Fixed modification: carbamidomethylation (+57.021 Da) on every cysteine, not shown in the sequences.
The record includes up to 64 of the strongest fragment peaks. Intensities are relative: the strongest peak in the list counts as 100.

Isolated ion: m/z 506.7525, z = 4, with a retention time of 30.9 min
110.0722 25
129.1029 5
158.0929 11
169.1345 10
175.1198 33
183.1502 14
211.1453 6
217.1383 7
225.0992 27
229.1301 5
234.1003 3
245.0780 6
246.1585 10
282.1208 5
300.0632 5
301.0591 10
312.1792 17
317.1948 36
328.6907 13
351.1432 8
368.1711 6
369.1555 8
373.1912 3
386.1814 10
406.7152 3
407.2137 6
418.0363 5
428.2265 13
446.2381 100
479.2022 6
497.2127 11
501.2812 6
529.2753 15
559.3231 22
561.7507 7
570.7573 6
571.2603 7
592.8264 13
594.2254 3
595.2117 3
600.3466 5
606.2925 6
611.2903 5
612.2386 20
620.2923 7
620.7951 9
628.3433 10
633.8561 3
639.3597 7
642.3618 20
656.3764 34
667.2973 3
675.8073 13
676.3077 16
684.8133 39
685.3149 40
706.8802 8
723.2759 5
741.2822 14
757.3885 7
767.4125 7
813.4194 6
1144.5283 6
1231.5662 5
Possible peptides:
- HSGSQDEVSRGVEPLEAAR [99%]
Mods: none; Formula: C82H134N28O32; Theoretical neutral mass: 2022.9719 Da; Mass error: +4.4 ppm; Cleavages seen: 15 of 18; Taxon: Homo sapiens; Precursor neutral mass: 2022.981 Da
Assigned peaks: 175.1198 y1, 246.1585 y2, 317.1948 y3, 446.2381 y4, 559.3231 y5, 656.3764 y6, 328.6907 y6^2, 592.8264 y11^2, 642.3618 y12^2, 706.8802 y13^2, 225.0992 b2, 282.1208 b3, 369.1555 b4, 497.2127 b5, 612.2386 b6, 741.2822 b7, 570.7573 b11^2, 620.2923 b12^2, 684.8133 b13^2, 158.0929 y1-17, 229.1301 y2-17, 428.2265 y4-18, 767.4125 y7-18, 351.1432 b4-18, 479.2022 b5-18, 594.2254 b6-18, 595.2117 b6-17, 723.2759 b7-18, 561.7507 b11-18^2, 611.2903 b12-18^2, 675.8073 b13-18^2, 183.1502 internal PL-28, 211.1453 internal PL, 245.0780 internal DE, 110.0722 imm H, 571.2603 b11^2 iso1, 620.7951 b12^2 iso1, 676.3077 b13-18^2 iso1, 685.3149 b13^2 iso1

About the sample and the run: Sample species: Homo sapiens. Peptides were produced with trypsin as the protease. Precursor fragmentation: HCD.